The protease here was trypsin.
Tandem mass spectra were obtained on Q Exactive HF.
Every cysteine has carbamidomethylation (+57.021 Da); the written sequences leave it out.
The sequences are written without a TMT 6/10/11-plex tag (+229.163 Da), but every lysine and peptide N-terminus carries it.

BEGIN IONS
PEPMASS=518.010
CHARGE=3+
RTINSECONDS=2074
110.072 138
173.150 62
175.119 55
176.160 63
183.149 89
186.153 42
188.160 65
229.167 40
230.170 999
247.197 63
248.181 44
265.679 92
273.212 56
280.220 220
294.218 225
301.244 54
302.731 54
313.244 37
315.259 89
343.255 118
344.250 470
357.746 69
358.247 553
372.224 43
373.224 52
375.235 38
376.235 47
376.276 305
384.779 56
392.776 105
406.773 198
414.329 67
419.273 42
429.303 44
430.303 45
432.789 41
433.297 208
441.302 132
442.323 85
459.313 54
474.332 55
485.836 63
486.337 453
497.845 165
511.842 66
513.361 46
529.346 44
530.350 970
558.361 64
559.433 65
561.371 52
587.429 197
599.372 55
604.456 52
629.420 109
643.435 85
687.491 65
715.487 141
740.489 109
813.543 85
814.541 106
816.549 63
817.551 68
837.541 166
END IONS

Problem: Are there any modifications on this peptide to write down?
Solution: Modifications to report: none.

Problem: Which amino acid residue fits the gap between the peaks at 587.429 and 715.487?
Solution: The difference is 128.058, which corresponds to glutamine (Q), residue mass 128.059.

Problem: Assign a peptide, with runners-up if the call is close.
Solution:
1. KQPPLPGK	good, 90%

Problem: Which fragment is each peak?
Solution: tag ion = 230.17 | y3(2+) = 265.68 | b1(2+) = 294.22 | b2(2+) = 358.25 | y1 = 376.28 | b3(2+) = 406.77 | y6(2+) = 419.27 | y2 = 433.30 | b5(2+) = 511.84 | y3 = 530.35 | a1 = 559.43 | b1 = 587.43 | y4 = 643.44 | a2 = 687.49 | b2 = 715.49 | y5 = 740.49 | y6 = 837.54

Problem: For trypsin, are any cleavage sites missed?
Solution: No cut occurred after K1, so the count is 1.

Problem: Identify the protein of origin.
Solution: Complement decay-accelerating factor, GPI-anchored (Cd55, Q61475), residues 135 to 142.

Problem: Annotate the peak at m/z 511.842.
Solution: m/z 511.842, ion b5(2+), the first 5 residues (KQPPL), charge 2+.